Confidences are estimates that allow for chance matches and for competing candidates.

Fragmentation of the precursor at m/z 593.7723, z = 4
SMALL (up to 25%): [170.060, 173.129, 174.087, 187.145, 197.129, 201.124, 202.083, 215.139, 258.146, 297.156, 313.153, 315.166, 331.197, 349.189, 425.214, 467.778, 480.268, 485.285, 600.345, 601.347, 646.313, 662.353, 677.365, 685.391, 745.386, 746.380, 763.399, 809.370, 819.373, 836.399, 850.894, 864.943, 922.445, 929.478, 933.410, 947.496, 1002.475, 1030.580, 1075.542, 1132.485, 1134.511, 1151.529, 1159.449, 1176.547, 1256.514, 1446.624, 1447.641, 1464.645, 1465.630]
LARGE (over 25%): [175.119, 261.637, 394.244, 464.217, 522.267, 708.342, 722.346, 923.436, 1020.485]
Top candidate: NSLDSFGGRNQGGSSWEAPYSR
Estimated probability: 90%
Other candidates: none
PTMs: none
Precursor mass error: +1.0 ppm
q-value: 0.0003
Residues whose order the peaks leave open: N1-S2, D4-Q11, G12-S15, Y20-S21
Fragment annotation: 522.267 [y4]; 175.119 [y1]; 261.637 [y4 2+]; 722.346 [y6]; 202.083 [b2]; 425.214 [y3]; 174.087 [a2]; 315.166 [b3]; 297.156 [y5 2+]; 1176.547 [b11]; 1464.645 [b15]; 1446.624 [b15-H2O]

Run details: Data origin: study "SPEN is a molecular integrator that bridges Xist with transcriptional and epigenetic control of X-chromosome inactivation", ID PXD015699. Sample from Mus musculus. Experimental condition: material: nuclear extract; extract: GFP-trap immunoprecipitate. The proteins were cleaved with trypsin. Fragmentation by HCD; spectra measured on Q Exactive HF-X.